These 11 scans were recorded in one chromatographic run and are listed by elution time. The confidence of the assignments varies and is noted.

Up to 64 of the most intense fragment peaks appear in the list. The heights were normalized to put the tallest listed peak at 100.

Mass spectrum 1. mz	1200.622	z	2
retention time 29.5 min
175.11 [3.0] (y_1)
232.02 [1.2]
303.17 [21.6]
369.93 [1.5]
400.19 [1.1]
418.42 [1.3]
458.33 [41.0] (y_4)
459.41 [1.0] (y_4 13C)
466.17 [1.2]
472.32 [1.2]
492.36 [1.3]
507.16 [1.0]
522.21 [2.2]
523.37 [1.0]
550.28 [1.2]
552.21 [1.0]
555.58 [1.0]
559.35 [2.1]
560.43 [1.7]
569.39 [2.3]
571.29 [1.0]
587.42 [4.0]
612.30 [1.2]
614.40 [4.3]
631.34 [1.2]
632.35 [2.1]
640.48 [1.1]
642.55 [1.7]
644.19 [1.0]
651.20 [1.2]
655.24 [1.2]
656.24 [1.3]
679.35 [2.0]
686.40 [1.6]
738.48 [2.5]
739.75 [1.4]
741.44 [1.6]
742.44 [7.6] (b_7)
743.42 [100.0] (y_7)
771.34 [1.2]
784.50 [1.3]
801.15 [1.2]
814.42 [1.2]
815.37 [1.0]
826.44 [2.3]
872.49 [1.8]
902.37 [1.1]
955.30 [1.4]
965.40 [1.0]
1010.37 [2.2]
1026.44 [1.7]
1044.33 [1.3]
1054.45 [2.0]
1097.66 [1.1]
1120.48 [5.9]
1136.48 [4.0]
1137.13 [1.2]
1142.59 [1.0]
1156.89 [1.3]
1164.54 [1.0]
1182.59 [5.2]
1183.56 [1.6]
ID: KFAHSNGQLNDTLTEVADGLLR as its M+1 isotope
Conf.: 90%
Also possible: -
Molecular formula: C103H167N31O35; Monoisotopic mass: 2398.2241 Da; Precursor neutral mass: 2399.229 Da (M+1 peak)

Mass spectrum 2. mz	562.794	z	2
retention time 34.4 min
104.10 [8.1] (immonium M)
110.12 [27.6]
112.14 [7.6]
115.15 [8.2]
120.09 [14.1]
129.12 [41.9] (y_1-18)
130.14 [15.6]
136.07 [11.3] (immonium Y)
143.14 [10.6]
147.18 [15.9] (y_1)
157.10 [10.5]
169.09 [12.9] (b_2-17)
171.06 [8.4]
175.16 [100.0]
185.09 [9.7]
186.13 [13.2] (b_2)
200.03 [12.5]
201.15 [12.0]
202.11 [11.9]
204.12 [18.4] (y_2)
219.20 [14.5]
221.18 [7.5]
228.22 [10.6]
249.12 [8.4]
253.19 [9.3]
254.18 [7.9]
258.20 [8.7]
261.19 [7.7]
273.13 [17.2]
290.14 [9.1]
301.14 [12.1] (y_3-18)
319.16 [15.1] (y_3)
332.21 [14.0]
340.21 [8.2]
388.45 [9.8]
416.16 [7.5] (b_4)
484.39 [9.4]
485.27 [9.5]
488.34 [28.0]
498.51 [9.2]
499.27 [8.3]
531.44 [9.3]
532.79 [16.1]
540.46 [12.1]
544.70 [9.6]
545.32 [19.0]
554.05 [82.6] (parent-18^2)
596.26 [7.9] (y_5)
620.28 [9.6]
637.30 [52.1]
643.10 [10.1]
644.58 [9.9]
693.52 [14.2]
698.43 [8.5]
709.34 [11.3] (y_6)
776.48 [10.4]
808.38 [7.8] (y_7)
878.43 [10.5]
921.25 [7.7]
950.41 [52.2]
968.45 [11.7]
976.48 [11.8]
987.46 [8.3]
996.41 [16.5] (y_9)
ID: KGMVLNYN[Deamidated]GK
Conf.: 95%
Also possible: KGMVLN[Deamidated]YNGK - 5%
The site of the modification is ambiguous.
Molecular formula: C49H81N13O15S; Monoisotopic mass: 1123.5696 Da; Precursor neutral mass: 1123.573 Da

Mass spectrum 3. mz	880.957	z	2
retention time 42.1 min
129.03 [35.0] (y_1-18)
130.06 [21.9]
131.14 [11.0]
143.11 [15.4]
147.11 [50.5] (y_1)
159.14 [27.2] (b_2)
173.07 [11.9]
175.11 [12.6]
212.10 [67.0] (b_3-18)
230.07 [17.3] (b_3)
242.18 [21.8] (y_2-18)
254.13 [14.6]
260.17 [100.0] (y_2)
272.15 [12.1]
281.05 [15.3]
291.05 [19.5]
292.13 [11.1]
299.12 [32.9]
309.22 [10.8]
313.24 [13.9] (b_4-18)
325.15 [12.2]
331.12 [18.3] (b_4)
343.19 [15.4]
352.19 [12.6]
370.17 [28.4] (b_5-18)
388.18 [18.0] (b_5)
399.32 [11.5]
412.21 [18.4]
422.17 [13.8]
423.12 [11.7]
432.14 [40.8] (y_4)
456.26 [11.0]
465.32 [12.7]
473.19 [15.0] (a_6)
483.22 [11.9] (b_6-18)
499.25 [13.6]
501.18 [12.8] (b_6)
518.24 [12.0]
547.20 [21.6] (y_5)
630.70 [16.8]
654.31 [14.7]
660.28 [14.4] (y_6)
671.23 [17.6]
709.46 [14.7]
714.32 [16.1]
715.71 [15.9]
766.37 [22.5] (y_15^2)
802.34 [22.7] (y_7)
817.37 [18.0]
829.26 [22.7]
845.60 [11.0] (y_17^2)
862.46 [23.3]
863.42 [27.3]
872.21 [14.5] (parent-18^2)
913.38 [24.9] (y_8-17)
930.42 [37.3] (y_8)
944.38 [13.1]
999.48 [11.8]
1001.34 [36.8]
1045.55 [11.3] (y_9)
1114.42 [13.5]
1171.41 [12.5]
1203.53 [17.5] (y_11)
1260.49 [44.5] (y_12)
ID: ASATGLGGTDQK[Methyl]IDGDLK
Conf.: 85%
Also possible: -
Molecular formula: C73H125N21O29; Monoisotopic mass: 1759.8952 Da; Precursor neutral mass: 1759.899 Da

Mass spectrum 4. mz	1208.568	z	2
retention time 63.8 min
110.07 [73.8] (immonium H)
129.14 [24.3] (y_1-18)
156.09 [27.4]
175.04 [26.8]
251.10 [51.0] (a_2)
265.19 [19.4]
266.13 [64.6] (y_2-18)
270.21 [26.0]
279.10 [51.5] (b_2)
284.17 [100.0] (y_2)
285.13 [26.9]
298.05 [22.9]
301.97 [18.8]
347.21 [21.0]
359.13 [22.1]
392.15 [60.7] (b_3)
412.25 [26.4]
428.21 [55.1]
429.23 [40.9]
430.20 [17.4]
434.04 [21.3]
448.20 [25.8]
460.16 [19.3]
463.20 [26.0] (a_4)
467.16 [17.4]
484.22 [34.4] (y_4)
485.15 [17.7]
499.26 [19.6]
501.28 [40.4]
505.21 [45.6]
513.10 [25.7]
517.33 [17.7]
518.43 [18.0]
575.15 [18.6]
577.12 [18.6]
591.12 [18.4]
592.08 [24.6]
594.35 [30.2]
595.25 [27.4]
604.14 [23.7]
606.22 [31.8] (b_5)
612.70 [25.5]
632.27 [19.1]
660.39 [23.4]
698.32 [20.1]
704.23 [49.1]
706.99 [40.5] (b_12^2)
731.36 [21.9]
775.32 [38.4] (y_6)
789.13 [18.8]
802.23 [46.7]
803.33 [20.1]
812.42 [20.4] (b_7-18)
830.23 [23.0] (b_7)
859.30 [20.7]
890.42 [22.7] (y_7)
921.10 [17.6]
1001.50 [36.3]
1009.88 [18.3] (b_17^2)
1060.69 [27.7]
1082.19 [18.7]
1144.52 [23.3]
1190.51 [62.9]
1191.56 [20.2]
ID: MFLVDSHC[Carbamidomethyl]HLDGLDYQSLHK as its M+1 isotope
Conf.: 99%
Also possible: -
Molecular formula: C106H159N29O32S2; Monoisotopic mass: 2414.1147 Da; Precursor neutral mass: 2415.121 Da (M+1 peak)

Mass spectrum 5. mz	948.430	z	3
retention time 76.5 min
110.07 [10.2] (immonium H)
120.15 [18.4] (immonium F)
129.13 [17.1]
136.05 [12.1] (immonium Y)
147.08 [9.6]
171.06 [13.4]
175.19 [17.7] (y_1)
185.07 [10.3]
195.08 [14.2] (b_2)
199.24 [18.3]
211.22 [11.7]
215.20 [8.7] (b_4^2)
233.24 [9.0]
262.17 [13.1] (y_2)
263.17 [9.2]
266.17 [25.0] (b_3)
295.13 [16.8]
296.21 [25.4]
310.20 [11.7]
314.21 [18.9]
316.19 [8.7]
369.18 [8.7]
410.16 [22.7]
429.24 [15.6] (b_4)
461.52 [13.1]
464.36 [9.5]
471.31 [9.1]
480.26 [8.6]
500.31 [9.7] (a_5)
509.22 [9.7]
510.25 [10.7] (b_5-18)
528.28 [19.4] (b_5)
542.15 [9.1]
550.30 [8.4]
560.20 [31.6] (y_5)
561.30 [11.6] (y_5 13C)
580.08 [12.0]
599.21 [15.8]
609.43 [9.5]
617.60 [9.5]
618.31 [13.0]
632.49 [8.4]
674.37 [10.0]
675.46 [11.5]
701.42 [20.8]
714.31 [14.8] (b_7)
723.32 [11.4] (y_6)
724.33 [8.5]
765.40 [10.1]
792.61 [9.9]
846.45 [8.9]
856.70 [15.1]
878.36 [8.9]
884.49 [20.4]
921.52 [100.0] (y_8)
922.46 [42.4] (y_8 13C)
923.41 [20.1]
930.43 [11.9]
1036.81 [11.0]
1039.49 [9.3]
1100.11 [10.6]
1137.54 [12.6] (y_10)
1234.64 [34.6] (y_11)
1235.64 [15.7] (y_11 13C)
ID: GHAYVADN[Deamidated]GDVM[Oxidation]FDVPTDPTYGQLSR as its M+1 isotope
Conf.: 85%
Also possible: -
Molecular formula: C123H180N32O44S; Monoisotopic mass: 2841.2552 Da; Precursor neutral mass: 2842.268 Da (M+1 peak)

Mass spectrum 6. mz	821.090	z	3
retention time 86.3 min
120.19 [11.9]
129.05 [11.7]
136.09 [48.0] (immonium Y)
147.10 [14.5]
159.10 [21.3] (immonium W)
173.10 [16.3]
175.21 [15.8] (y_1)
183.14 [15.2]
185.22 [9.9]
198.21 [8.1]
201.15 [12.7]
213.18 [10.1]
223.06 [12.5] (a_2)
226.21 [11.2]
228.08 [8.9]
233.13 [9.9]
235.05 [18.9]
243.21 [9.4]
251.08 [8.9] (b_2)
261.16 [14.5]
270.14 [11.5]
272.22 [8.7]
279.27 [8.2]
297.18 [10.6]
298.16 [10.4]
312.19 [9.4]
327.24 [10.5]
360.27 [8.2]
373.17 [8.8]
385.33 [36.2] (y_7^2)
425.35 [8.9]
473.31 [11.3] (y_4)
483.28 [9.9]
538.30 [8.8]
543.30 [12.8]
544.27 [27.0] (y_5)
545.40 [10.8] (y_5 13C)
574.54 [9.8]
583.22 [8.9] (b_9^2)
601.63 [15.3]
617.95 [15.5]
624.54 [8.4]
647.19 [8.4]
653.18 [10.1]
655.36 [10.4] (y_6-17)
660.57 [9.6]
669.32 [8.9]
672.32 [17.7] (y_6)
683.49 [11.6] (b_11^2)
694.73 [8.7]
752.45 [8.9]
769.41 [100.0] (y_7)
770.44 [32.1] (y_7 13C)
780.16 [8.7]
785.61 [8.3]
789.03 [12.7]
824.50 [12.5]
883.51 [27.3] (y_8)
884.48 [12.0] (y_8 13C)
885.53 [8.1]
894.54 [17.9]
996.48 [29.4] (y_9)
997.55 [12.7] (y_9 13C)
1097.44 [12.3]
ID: YSSWVNHYQSLVLNPQALQGR as its M+1 isotope
Conf.: 98%
Also possible: -
Molecular formula: C111H166N32O32; Monoisotopic mass: 2459.2346 Da; Precursor neutral mass: 2460.248 Da (M+1 peak)

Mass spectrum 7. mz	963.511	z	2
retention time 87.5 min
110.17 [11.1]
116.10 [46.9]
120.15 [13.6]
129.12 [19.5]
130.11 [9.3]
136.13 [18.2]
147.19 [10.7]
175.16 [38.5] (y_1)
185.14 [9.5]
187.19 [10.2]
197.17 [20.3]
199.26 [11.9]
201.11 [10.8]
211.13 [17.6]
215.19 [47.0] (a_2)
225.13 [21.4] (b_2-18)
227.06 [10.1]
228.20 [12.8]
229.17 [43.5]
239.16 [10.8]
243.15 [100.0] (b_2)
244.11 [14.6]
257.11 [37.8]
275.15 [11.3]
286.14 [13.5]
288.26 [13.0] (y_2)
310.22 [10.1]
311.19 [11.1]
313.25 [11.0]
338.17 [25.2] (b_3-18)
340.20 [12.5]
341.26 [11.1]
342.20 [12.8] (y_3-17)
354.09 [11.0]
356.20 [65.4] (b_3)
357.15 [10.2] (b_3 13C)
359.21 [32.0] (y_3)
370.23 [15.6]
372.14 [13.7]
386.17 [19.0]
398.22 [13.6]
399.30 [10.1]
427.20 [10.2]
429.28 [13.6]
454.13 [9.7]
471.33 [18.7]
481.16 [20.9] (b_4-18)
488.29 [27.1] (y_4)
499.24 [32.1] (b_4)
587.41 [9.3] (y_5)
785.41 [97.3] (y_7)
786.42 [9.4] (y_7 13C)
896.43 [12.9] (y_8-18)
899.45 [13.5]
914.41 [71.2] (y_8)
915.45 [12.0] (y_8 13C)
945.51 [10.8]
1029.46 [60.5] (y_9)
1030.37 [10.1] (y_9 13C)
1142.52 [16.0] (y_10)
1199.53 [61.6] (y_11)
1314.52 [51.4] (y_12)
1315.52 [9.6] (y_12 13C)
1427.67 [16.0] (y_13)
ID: ELLE[Methyl]IDGLDEPTVEALR
Conf.: 90%
Also possible: -
Molecular formula: C84H140N20O31; Monoisotopic mass: 1924.9993 Da; Precursor neutral mass: 1925.007 Da

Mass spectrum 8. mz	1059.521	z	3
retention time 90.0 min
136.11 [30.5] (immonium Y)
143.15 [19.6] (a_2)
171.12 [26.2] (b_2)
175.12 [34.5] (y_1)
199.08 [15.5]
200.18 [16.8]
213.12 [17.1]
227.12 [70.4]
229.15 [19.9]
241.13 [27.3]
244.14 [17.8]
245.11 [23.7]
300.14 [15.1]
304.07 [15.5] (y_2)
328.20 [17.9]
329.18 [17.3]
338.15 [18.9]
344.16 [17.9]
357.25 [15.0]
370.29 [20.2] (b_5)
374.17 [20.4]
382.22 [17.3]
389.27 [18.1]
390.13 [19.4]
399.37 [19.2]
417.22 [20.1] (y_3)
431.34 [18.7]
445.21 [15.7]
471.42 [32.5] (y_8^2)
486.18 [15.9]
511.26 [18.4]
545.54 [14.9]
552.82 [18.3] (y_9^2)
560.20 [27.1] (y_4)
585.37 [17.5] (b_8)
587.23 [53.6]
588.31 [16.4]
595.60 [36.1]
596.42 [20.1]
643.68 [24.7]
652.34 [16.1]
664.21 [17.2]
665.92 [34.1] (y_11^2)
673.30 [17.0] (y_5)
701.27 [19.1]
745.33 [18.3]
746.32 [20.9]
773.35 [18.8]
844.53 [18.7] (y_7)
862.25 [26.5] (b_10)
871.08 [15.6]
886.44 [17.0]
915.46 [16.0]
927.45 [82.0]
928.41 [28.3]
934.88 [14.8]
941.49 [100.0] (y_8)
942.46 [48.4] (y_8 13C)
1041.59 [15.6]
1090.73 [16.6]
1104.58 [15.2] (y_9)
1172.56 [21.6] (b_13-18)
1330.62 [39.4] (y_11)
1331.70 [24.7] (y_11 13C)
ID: VAAGAGASNYINTIAVEDEPEYPGNLE[Methyl]LER
Conf.: 30%
Also possible: VAAGAGASNYINTIAVEDEPEYPGNLELE[Methyl]R - 5%
The site of the modification is ambiguous.
Precursor neutral mass: 3175.541 Da

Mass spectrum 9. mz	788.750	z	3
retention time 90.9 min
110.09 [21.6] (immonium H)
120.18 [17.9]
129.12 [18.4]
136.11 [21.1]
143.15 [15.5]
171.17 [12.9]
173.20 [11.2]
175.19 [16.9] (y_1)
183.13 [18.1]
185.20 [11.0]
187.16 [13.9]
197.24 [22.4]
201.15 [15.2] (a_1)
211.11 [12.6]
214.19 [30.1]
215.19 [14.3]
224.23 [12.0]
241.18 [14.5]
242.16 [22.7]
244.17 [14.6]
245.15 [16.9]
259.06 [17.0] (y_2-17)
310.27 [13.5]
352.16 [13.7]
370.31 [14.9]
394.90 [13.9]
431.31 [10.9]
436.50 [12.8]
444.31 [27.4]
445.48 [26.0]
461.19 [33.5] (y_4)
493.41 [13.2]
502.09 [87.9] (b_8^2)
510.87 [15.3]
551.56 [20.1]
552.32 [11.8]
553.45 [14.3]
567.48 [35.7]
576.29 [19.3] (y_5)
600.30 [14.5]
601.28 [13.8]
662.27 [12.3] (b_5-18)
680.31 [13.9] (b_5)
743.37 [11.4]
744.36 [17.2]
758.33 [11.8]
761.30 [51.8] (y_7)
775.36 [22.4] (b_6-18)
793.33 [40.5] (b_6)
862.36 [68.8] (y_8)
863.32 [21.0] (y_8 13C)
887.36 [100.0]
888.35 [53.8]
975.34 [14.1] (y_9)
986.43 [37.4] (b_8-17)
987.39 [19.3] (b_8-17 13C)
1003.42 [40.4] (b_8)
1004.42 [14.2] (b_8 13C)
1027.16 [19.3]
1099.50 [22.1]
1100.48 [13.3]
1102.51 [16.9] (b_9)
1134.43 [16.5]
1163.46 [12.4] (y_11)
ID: [Acetyl]-WTHVNIPLVVSTITGQDGQTR
Conf.: 35%
Also possible: -
Precursor neutral mass: 2363.228 Da

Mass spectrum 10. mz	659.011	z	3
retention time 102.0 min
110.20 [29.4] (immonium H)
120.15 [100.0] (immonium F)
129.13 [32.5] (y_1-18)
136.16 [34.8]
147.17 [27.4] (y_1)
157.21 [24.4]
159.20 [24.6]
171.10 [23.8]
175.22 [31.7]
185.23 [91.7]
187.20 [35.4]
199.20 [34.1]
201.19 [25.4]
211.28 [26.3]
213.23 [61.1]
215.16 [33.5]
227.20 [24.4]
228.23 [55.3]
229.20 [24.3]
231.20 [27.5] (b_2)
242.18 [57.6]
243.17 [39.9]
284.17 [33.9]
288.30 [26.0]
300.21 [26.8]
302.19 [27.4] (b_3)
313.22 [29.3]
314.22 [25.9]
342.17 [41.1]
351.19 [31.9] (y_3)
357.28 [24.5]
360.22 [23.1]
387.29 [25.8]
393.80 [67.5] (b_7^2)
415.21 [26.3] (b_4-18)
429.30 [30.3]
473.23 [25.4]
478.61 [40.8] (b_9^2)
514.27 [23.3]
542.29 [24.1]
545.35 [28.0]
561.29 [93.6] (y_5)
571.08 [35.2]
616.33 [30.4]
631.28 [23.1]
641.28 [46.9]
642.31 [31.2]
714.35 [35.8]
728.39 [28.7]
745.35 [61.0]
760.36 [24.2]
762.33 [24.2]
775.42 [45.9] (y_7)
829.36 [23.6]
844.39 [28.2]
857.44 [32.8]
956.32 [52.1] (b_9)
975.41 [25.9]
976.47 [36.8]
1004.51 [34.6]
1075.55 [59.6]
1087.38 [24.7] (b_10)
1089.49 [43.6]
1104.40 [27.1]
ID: [Delta:H(2)C(2)]-FGAMTHDLGMLTLPIGFK
Conf.: 80%
Also possible: -
Precursor neutral mass: 1974.011 Da

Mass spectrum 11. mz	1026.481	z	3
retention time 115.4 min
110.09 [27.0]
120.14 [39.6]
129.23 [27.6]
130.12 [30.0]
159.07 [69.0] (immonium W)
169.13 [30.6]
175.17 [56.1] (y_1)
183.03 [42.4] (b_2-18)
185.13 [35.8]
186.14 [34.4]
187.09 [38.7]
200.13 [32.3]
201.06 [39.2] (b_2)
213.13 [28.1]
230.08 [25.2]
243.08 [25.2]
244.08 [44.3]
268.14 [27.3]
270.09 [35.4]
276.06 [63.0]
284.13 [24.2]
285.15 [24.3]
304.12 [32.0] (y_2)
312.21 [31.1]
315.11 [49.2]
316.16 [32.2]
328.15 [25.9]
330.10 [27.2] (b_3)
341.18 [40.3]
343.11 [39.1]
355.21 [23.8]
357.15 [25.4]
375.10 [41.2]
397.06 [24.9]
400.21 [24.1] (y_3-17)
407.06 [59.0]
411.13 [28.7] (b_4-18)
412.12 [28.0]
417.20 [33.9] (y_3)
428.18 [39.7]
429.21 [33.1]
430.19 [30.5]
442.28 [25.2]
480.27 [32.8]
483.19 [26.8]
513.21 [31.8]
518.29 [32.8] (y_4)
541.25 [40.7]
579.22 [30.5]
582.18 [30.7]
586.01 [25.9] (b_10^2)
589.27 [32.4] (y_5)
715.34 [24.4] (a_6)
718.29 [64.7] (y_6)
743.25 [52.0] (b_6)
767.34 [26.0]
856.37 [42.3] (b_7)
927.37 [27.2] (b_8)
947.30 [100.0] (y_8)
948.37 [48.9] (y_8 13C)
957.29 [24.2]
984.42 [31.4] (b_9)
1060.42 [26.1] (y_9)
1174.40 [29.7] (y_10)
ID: EAEVK[Carbamidomethyl]ELAGWMC[Carbamidomethyl]DVLDNINDEATIER
Conf.: 70%
Also possible: -
Precursor neutral mass: 3076.421 Da

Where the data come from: Organism(s): Salmonella phage SPN3US. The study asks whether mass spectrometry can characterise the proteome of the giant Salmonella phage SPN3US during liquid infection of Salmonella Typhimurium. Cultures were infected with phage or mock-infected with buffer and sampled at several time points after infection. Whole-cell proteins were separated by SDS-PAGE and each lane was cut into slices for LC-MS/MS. The sample: material: cells; medium: M9CA medium with glucose. The peptides result from digestion with trypsin. Instrument | Orbitrap Fusion Lumos. Fragment masses are of low resolution, good to about 0.5 m/z.